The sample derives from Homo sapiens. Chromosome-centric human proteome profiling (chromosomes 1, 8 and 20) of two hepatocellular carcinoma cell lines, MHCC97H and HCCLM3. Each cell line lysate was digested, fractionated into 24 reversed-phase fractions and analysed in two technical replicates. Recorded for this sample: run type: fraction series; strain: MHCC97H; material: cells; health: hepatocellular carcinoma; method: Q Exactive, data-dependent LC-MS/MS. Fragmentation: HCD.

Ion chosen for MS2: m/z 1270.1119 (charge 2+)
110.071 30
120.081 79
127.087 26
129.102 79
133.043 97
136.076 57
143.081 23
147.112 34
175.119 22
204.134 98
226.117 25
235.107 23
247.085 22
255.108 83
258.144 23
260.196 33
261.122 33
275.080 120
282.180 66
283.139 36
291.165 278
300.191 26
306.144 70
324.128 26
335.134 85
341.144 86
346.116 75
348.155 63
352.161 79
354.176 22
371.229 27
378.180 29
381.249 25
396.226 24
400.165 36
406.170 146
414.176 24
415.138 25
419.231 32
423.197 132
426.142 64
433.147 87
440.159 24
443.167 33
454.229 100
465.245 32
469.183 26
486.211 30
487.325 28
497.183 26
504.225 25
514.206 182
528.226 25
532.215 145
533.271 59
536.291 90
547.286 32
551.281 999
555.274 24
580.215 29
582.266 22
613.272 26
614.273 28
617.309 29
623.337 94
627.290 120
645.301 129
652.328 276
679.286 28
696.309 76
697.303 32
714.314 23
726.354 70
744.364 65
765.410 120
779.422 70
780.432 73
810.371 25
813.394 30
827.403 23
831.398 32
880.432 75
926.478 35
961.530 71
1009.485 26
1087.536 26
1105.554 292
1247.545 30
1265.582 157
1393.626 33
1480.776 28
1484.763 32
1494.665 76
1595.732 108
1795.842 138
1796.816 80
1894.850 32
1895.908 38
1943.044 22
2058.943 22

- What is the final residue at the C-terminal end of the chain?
  Residue: lysine (K).

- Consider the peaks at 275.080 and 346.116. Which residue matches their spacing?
  Delta = 71.036; match: alanine (A) (residue mass 71.037).

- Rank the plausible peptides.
  GGC(+57.02)ASVIVSLTTQC(+57.02)PQDLTPYSGK [very strong]

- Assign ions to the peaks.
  [(551.281, "y5"), (1105.554, "y10"), (291.165, "y3"), (652.328, "y6"), (514.206, "b6-H2O"), (1265.582, "y11"), (532.215, "b6"), (1795.842, "y16"), (645.301, "b7"), (765.410, "y7"), (627.290, "b7-H2O"), (275.080, "b3"), (1595.732, "y14"), (454.229, "y4"), (204.134, "y2"), (133.043, "immonium C(cam)"), (433.147, "b5"), (341.144, "PQD internal"), (129.102, "y1-H2O"), (880.432, "y8"), (346.116, "b4"), (726.354, "b8-H2O"), (282.180, "SVI-H2O internal"), (744.364, "b8"), (348.155, "PYS internal"), (533.271, "y5-H2O"), (136.076, "immonium Y"), (926.478, "b10-H2O"), (147.112, "y1"), (261.122, "PY internal"), (1393.626, "y12"), (831.398, "b9"), (813.394, "b9-H2O"), (617.309, "a7"), (371.229, "ASVI internal"), (300.191, "SVI internal"), (1087.536, "y10-H2O"), (504.225, "a6"), (415.138, "b5-H2O"), (226.117, "PQ internal"), (555.274, "PQDLT internal"), (258.144, "ASV internal"), (247.085, "a3")]

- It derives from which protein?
  Proteasome adapter and scaffold protein ECM29 (ECPAS, Q5VYK3), residues 1377 to 1400.

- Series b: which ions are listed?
  b3, b4, b5, b6, b7, b8 and b9.

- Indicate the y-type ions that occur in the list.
  y1, y2, y3, y4, y5, y6, y7, y8, y10, y11, y12, y14 and y16.